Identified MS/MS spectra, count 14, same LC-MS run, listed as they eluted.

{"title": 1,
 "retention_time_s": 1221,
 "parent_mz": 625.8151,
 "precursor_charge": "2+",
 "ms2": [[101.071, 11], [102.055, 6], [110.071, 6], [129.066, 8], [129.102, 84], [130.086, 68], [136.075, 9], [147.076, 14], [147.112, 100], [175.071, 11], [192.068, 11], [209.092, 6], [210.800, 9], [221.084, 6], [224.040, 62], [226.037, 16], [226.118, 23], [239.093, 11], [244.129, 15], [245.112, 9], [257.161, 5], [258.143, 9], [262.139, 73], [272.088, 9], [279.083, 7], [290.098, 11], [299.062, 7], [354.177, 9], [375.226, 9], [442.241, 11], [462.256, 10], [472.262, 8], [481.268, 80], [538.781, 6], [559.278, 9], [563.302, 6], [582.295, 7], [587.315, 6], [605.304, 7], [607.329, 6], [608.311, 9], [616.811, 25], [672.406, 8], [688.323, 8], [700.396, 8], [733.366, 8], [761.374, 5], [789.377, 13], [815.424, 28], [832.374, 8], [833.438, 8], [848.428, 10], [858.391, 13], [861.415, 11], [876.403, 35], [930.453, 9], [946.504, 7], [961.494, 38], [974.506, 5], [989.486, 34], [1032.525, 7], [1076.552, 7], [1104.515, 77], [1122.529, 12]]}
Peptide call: SSDLRETSLDK
How sure: very high, 99%
Other possibilities: none close
Theoretical neutral mass: 1249.6150 Da
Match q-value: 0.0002
Observed mass: 1249.616 Da
Labelled peaks: 147.112: y_1 | 129.102: y_1-18 | 481.268: y_8^2 | 1104.515: b_10 | 262.139: y_2 | 130.086: y_1-17 | 961.494: a_9 | 876.403: b_8 | 989.486: b_9 | 616.811: precursor-18^2 | 244.129: y_2-18 | 147.076: a_2 | 858.391: b_8-18 | 789.377: b_7 | 290.098: b_3 | 175.071: b_2 | 462.256: y_4 | 245.112: y_2-17 | 375.226: y_3 | 272.088: b_3-18 | 559.278: b_5 | 472.262: y_8-18^2 | 688.323: b_6 | 582.295: y_10^2 | 1076.552: y_9 | 563.302: y_5 | 102.055: E immonium | 538.781: y_9^2 | 761.374: a_7

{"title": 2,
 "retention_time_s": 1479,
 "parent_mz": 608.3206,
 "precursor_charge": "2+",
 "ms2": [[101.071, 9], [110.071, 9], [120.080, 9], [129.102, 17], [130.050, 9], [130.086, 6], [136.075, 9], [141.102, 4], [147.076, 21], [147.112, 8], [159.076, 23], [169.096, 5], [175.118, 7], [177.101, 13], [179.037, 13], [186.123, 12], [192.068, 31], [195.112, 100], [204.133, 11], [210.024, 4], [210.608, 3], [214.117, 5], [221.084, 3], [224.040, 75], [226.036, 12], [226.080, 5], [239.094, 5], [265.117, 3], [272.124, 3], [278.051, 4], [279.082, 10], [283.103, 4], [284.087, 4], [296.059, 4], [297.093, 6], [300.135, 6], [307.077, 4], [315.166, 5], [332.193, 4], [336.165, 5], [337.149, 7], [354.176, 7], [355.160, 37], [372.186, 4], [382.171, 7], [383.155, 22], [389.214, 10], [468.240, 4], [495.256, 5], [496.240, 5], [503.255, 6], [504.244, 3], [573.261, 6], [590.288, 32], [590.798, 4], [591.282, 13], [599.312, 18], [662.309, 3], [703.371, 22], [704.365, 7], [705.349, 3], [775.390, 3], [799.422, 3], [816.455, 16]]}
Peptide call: NVVQLTDNQGK
How sure: high, 90%
Other possibilities: none close
Theoretical neutral mass: 1214.6255 Da
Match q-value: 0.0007
Observed mass: 1214.627 Da
Labelled peaks: 599.312: precursor-18^2 | 129.102: y_1-18 | 186.123: a_2 | 204.133: y_2 | 101.071: Q immonium | 147.112: y_1 | 130.086: y_1-17 | 214.117: b_2 | 315.166: y_3-17 | 332.193: y_3 | 775.390: y_7 | 662.309: y_6

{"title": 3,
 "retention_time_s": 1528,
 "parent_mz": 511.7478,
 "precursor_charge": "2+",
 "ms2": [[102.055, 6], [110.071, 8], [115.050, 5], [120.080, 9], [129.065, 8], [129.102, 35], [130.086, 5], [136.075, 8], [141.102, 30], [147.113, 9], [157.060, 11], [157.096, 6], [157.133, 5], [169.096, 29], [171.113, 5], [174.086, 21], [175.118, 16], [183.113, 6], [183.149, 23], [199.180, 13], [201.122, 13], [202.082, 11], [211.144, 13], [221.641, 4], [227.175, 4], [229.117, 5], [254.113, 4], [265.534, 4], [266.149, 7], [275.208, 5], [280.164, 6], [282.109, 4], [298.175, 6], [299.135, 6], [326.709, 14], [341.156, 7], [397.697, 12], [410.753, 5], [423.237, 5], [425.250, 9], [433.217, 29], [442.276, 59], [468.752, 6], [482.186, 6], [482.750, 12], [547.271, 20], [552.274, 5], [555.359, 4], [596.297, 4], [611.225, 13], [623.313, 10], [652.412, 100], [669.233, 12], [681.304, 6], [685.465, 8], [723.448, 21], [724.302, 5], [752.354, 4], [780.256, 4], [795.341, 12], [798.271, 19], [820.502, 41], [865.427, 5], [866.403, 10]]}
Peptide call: GVNEAEFTR
How sure: high, 90%
Other possibilities: none close
Theoretical neutral mass: 1021.4829 Da
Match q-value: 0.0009
Observed mass: 1021.481 Da
Labelled peaks: 129.102: a_2 | 175.118: y_1 | 866.403: y_7 | 623.313: y_5 | 120.080: F immonium | 102.055: E immonium | 157.096: b_2 | 552.274: y_4 | 423.237: y_3 | 752.354: y_6 | 254.113: b_3-17
Looks chimeric with: NSPAPIPVAR/2 at m/z 511.29, with 202.082: b_2 | 299.135: b_3 | 442.276: y_4 | 555.359: y_5 | 652.412: y_6 | 723.448: y_7 | 820.502: y_8

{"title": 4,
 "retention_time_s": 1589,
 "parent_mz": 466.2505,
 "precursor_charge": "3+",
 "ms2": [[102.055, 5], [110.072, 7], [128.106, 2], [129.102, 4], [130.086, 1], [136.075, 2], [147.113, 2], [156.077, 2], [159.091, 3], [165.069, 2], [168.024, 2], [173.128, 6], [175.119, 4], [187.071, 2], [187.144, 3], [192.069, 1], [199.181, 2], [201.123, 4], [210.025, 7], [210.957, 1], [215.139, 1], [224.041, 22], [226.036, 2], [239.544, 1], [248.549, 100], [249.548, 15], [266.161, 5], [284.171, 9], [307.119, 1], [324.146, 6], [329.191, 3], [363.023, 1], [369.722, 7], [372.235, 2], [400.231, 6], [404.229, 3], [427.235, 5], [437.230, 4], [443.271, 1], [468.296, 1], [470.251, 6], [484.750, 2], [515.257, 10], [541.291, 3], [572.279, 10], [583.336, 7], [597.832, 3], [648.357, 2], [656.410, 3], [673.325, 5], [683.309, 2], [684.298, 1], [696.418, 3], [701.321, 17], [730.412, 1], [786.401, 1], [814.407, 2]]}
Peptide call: RTAADGEILWHK
How sure: very high, 99%
Other possibilities: none close
Theoretical neutral mass: 1395.7259 Da
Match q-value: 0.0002
Observed mass: 1395.730 Da
Labelled peaks: 701.321: b_7 | 572.279: b_6 | 515.257: b_5 | 284.171: y_2 | 110.072: H immonium | 583.336: y_4 | 400.231: b_4 | 470.251: y_3 | 102.055: E immonium | 266.161: y_2-18 | 673.325: a_7 | 129.102: y_1-18 | 437.230: internal LWH | 696.418: y_5 | 329.191: b_3 | 404.229: y_6-18^2 | 159.091: W immonium | 814.407: b_8 | 147.113: y_1 | 372.235: a_4 | 683.309: b_7-18 | 130.086: y_1-17 | 684.298: b_7-17

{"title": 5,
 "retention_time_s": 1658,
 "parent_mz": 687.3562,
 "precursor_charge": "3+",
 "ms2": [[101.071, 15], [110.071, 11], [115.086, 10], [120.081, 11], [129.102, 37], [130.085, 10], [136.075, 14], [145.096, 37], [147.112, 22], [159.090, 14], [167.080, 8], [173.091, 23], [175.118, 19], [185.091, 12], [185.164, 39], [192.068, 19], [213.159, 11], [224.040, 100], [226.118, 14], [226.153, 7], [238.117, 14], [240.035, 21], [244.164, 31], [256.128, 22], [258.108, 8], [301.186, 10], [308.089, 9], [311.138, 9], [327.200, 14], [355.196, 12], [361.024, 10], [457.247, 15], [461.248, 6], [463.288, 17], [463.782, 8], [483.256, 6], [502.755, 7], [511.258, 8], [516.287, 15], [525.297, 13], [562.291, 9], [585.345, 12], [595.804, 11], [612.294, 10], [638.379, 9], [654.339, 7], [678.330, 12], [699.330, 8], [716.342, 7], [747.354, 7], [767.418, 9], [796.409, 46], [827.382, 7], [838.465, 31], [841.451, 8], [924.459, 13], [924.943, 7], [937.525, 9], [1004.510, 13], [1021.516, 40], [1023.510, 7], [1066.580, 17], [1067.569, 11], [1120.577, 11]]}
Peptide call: LVPSAVQESQPQPHTWQK
How sure: high, 90%
Other possibilities: none close
Theoretical neutral mass: 2059.0487 Da
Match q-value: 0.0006
Observed mass: 2059.047 Da
Labelled peaks: 796.409: y_6 | 1021.516: y_8 | 185.164: a_2 | 129.102: y_1-18 | 256.128: internal PSA | 147.112: y_1 | 101.071: Q immonium | 238.117: internal PSA-18 | 159.090: W immonium | 924.459: y_7 | 355.196: internal VPSA | 110.071: H immonium | 213.159: b_2 | 130.085: y_1-17 | 612.294: internal PSAVQE | 562.291: y_4 | 511.258: y_8^2 | 502.755: y_8-17^2 | 747.354: y_12^2 | 461.248: y_3 | 483.256: internal PSAVQ

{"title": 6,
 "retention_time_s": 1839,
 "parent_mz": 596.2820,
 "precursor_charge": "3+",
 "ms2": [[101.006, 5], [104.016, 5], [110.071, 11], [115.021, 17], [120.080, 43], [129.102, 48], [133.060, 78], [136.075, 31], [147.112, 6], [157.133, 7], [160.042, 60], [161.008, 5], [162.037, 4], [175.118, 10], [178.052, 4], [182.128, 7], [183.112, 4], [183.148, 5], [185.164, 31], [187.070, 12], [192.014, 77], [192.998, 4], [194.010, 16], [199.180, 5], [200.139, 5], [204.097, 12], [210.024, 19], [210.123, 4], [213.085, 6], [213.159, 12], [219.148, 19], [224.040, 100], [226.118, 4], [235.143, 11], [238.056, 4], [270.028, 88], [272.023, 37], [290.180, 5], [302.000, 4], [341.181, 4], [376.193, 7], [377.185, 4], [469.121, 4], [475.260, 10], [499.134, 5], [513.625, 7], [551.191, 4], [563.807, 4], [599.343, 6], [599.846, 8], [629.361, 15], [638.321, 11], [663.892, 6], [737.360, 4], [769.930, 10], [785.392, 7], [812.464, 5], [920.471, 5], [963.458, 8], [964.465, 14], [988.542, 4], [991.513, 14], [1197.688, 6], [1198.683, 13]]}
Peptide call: YVNAHQGTMFYVSNR
How sure: high, 90%
Other possibilities: none close
Theoretical neutral mass: 1785.8257 Da
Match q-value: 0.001
Observed mass: 1785.824 Da
Labelled peaks: 120.080: F immonium | 136.075: Y immonium | 638.321: y_5 | 235.143: a_2 | 110.071: H immonium | 475.260: y_4 | 175.118: y_1 | 376.193: y_3 | 785.392: y_6

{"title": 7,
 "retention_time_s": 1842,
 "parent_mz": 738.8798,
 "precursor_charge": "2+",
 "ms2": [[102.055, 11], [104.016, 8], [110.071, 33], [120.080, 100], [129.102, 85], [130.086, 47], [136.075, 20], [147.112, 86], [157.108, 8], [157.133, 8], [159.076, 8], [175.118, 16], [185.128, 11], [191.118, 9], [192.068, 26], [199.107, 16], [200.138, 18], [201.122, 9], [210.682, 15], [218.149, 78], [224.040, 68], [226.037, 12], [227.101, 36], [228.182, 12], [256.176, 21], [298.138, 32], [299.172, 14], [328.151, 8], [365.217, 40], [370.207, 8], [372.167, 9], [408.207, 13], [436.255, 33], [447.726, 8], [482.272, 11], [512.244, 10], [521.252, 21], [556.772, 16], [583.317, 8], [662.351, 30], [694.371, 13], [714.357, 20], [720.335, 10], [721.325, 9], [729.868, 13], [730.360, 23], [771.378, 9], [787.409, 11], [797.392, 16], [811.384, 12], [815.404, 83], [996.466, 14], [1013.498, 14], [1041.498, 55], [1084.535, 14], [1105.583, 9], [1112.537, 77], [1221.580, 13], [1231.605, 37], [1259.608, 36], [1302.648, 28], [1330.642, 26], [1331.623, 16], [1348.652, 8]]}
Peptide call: RVPETMTPEAFAK
How sure: very high, 99%
Other possibilities: none close
Theoretical neutral mass: 1475.7442 Da
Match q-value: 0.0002
Observed mass: 1475.745 Da
Labelled peaks: 120.080: F immonium | 147.112: y_1 | 129.102: y_1-18 | 815.404: b_7 | 218.149: y_2 | 1112.537: b_10 | 1041.498: b_9 | 130.086: y_1-17 | 365.217: y_3 | 1231.605: a_11 | 1259.608: b_11 | 227.101: internal PE | 436.255: y_4 | 298.138: internal PEA | 662.351: y_6 | 1302.648: y_12-18 | 1330.642: b_12 | 730.360: precursor-17^2 | 521.252: b_9^2 | 256.176: b_2 | 714.357: b_6 | 200.138: y_2-18 | 556.772: b_10^2 | 199.107: internal TP | 797.392: b_7-18 | 1013.498: a_9 | 1084.535: a_10 | 729.868: precursor-18^2 | 1221.580: y_11 | 408.207: b_7^2 | 228.182: a_2 | 787.409: a_7 | 482.272: b_4 | 102.055: E immonium | 512.244: b_9-18^2 | 201.122: y_2-17 | 328.151: internal PET | 583.317: b_5 | 447.726: y_8^2

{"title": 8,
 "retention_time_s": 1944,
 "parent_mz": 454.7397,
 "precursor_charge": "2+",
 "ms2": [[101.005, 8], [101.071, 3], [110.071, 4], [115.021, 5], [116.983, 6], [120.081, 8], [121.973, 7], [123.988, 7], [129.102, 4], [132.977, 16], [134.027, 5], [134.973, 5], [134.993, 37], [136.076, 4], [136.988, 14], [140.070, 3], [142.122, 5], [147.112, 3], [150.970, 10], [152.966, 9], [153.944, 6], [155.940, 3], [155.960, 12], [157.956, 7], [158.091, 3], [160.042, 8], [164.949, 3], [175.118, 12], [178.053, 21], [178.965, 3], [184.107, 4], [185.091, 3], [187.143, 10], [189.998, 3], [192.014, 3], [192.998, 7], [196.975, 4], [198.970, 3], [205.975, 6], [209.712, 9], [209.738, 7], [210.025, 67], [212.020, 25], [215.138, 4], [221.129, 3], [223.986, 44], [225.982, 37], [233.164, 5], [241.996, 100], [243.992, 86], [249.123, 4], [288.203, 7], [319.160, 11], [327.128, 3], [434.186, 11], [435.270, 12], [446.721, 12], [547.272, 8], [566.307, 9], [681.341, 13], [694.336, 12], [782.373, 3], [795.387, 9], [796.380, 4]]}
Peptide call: ITFIDGDK
How sure: high, 90%
Other possibilities: none close
Theoretical neutral mass: 907.4651 Da
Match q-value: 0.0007
Observed mass: 907.465 Da
Labelled peaks: 694.336: y_6 | 434.186: y_4 | 319.160: y_3 | 187.143: a_2 | 795.387: y_7 | 120.081: F immonium | 547.272: y_5 | 215.138: b_2 | 129.102: y_1-18 | 147.112: y_1

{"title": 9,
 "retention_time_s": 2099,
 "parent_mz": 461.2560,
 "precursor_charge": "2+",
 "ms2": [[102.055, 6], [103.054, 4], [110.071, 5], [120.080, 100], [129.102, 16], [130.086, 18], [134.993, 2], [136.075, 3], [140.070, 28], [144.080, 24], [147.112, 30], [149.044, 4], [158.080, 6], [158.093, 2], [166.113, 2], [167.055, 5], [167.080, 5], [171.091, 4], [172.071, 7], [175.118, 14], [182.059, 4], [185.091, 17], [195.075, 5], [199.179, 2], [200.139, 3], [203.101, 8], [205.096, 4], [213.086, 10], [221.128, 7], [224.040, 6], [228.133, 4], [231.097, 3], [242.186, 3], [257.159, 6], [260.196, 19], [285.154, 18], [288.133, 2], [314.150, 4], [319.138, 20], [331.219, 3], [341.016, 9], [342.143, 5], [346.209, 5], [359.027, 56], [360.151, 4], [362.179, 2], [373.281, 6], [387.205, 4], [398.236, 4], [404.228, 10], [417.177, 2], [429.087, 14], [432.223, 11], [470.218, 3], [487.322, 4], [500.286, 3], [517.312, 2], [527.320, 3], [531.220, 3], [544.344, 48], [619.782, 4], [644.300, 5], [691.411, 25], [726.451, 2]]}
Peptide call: ETFGNIIK
How sure: very high, 99%
Other possibilities: none close
Theoretical neutral mass: 920.4967 Da
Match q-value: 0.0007
Observed mass: 920.497 Da
Labelled peaks: 120.080: F immonium | 544.344: y_5 | 147.112: y_1 | 691.411: y_6 | 319.138: internal FGN | 260.196: y_2 | 130.086: y_1-17 | 285.154: internal GNI | 129.102: y_1-18 | 432.223: internal FGNI | 213.086: b_2-18 | 203.101: a_2 | 172.071: internal GN | 373.281: y_3 | 102.055: a_1 | 644.300: b_6-18 | 346.209: y_6^2 | 487.322: y_4 | 360.151: b_3-18 | 398.236: internal GNII | 228.133: internal NI | 205.096: internal FG | 531.220: b_5-18 | 527.320: y_5-17 | 231.097: b_2 | 200.139: internal NI-28 | 242.186: y_2-18 | 417.177: b_4-18

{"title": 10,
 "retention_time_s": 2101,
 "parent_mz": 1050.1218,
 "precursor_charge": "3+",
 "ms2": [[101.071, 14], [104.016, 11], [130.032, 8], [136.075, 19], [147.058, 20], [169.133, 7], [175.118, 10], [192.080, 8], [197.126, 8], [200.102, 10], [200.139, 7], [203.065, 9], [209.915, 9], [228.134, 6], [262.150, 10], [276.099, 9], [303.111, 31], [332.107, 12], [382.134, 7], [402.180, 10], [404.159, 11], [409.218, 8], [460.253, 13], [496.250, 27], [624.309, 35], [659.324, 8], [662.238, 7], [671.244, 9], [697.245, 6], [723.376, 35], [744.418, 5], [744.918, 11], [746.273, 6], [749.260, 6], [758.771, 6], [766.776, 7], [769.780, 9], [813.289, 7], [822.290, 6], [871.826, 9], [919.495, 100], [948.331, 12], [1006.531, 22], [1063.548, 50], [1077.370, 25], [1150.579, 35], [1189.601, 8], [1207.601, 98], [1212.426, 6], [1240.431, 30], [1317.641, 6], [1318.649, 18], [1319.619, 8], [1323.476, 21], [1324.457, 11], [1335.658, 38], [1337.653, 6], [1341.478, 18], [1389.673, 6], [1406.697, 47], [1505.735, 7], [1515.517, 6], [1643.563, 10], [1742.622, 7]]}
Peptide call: SDEYNSHDEYTC[+71.0371]QVAQGSGSPVVQSFSR
How sure: high, 90%
Other possibilities: none close
Observed mass: 3147.344 Da
Labelled peaks: 919.495: y_8 | 1207.601: y_12 | 1063.548: y_10 | 1406.697: y_14 | 1335.658: y_13 | 1150.579: y_11 | 624.309: y_5 | 723.376: y_6 | 303.111: internal C[+71.0371]Q | 1240.431: b_10 | 496.250: y_4 | 1077.370: b_9 | 1006.531: y_9 | 1323.476: b_11-18 | 136.075: Y immonium | 1341.478: b_11 | 101.071: Q immonium | 460.253: y_8^2 | 332.107: b_3 | 948.331: b_8 | 404.159: internal TC[+71.0371]Q | 1324.457: b_11-17 | 200.102: internal AQ | 175.118: y_1 | 262.150: y_2 | 402.180: internal C[+71.0371]QV | 671.244: b_11^2 | 871.826: b_14^2 | 203.065: b_2 | 276.099: internal TC[+71.0371] | 409.218: y_3 | 197.126: internal PV | 1189.601: y_12-18 | 659.324: y_13-18^2 | 382.134: internal HDE | 169.133: internal PV-28 | 813.289: b_13-18^2 | 662.238: b_11-18^2 | 200.139: internal QV-28 | 1317.641: y_13-18 | 822.290: b_13^2 | 1515.517: b_12 | 1389.673: y_14-17 | 228.134: internal QV | 749.260: b_12-18^2

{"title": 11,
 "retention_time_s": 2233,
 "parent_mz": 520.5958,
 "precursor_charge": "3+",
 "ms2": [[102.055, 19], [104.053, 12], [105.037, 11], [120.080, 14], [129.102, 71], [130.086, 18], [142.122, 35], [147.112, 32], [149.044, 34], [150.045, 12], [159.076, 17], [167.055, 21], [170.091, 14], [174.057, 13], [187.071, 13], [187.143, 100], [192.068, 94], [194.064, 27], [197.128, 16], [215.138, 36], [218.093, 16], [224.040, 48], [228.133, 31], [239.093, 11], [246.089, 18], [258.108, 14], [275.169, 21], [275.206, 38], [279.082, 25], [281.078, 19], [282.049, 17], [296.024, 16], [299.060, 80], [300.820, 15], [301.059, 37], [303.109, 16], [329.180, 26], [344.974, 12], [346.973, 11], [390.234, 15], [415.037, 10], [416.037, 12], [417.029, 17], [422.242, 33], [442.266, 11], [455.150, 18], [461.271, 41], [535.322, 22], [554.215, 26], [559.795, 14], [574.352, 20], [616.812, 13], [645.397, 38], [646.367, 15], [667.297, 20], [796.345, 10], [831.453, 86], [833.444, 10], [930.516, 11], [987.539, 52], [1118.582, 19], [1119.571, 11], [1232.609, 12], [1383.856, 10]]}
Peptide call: SDDHVIETQIFGAK
How sure: high, 90%
Other possibilities: none close
Theoretical neutral mass: 1558.7627 Da
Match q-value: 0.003
Observed mass: 1558.766 Da
Labelled peaks: 129.102: y_1-18 | 422.242: y_4 | 147.112: y_1 | 554.215: b_5 | 535.322: y_5 | 275.169: y_3 | 667.297: b_6 | 102.055: E immonium | 130.086: y_1-17 | 455.150: b_4 | 120.080: F immonium | 796.345: b_7

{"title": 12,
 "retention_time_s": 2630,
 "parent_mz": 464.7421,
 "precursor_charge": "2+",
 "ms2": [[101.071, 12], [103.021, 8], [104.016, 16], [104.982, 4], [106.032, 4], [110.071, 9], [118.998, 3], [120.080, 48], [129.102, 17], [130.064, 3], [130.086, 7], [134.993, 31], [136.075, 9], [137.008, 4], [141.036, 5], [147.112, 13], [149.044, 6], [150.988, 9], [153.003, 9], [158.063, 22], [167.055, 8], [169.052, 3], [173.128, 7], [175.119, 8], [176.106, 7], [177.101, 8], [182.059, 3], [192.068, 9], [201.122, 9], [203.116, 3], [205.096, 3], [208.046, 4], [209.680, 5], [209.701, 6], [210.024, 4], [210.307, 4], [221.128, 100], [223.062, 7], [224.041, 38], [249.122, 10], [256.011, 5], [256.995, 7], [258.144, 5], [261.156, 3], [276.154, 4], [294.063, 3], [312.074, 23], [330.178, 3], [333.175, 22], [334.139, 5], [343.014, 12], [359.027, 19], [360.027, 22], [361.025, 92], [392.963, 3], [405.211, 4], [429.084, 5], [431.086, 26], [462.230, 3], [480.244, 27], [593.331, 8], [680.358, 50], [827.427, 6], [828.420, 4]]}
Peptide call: TFSLFGEK
How sure: very high, 99%
Other possibilities: none close
Theoretical neutral mass: 927.4702 Da
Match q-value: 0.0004
Observed mass: 927.470 Da
Labelled peaks: 221.128: a_2 | 680.358: y_6 | 120.080: F immonium | 480.244: y_4 | 333.175: y_3 | 129.102: y_1-18 | 147.112: y_1 | 249.122: b_2 | 593.331: y_5 | 130.086: y_1-17 | 827.427: y_7 | 334.139: internal FGE | 258.144: y_2-18 | 276.154: y_2 | 405.211: y_7-18^2 | 462.230: y_4-18

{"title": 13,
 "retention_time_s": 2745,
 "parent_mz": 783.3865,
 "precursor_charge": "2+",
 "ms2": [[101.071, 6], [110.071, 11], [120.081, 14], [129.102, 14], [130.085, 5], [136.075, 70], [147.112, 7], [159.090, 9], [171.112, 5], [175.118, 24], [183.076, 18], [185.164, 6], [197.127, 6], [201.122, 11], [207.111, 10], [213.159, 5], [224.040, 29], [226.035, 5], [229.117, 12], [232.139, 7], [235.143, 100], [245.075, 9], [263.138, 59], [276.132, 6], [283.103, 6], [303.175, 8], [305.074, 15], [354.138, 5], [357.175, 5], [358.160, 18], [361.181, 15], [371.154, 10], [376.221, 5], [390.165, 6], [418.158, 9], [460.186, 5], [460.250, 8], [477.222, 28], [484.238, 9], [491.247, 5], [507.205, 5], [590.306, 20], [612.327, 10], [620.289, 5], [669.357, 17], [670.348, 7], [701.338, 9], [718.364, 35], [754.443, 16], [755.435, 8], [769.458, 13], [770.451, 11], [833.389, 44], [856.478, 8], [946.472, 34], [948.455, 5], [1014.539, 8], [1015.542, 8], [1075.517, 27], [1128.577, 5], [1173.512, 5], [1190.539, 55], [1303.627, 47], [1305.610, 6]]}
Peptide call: YVIDELDQLC[+71.0371]QR
How sure: high, 90%
Other possibilities: none close
Observed mass: 1564.758 Da
Labelled peaks: 235.143: a_2 | 136.075: Y immonium | 263.138: b_2 | 1190.539: y_9 | 1303.627: y_10 | 833.389: y_6 | 718.364: y_5 | 946.472: y_7 | 477.222: y_3 | 1075.517: y_8 | 175.118: y_1 | 590.306: y_4 | 358.160: internal IDE | 229.117: internal ID | 201.122: internal ID-28 | 245.075: internal DE | 701.338: y_5-17 | 303.175: y_2 | 101.071: Q immonium | 185.164: internal VI-28 | 213.159: internal VI | 491.247: b_4 | 357.175: internal LDQ | 376.221: b_3 | 1173.512: y_9-17 | 620.289: b_5

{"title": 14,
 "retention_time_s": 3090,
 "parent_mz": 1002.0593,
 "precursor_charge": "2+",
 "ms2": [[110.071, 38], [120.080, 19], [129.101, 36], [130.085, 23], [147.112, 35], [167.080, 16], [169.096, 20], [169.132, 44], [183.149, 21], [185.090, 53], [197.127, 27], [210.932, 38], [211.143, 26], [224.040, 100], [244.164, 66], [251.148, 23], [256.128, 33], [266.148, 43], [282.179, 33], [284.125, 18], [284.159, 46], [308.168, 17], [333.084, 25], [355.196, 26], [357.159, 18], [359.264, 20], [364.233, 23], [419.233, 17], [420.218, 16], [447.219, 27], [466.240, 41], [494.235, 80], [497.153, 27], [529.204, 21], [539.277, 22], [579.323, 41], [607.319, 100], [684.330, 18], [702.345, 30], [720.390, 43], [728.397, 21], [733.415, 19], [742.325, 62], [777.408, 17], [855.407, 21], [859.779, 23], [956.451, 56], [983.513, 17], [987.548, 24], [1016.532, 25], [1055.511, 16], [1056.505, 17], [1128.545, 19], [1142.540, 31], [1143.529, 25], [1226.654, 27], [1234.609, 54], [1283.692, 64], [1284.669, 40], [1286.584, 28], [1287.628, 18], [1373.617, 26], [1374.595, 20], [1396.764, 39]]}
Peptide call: ADGIHLIGPLPADTLFQPK
How sure: high, 90%
Other possibilities: none close
Theoretical neutral mass: 2002.0888 Da
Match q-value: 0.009
Observed mass: 2002.104 Da
Labelled peaks: 607.319: b_6 | 494.235: b_5 | 244.164: y_2 | 1283.692: y_12 | 720.390: b_7 | 579.323: a_6 | 466.240: a_5 | 1396.764: y_13 | 110.071: H immonium | 129.101: y_1-18 | 147.112: y_1 | 282.179: internal LPA | 1226.654: y_11 | 355.196: y_3-17 | 1016.532: y_9 | 987.548: b_10 | 130.085: y_1-17 | 364.233: internal IHL | 733.415: y_6 | 120.080: F immonium | 777.408: b_8 | 308.168: internal GIH

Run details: Cleavage enzyme: trypsin. The instrument in this experiment was Q Exactive HF.